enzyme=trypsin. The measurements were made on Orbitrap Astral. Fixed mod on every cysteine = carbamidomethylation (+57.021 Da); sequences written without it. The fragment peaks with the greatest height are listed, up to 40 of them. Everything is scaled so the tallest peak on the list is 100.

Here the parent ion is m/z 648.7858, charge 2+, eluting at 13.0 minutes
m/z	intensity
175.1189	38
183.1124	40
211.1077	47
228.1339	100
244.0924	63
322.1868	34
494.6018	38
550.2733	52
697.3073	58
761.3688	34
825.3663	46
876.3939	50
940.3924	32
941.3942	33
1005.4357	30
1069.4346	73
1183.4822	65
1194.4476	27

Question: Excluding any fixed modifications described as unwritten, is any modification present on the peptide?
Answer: Yes. What should be reported: oxidation on M6.

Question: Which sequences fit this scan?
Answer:
- INEDQM[+15.9949]NNFR (99%)

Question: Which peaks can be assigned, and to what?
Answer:
175.12 → y1 +R
322.19 → y2 +F
550.27 → y4 +NN
697.31 → y5 +M[+15.9949]
825.37 → y6 +Q
940.39 → y7 +D
1069.43 → y8 +E
1183.48 → y9 +N
228.13 → b2 +IN
761.37 → y6-CH4SO
876.39 → y7-CH4SO
1005.44 → y8-CH4SO
211.11 → b2-NH3
244.09 → int NE
941.39 → y7 isotope

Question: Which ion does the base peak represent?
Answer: The annotation at m/z 228.1339 is b2, which stands for the first 2 residues (IN), charge 1+.

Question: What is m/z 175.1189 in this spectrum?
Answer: Ion: y1. m/z: 175.1189. Corresponds to the last residue (R), charge 1+.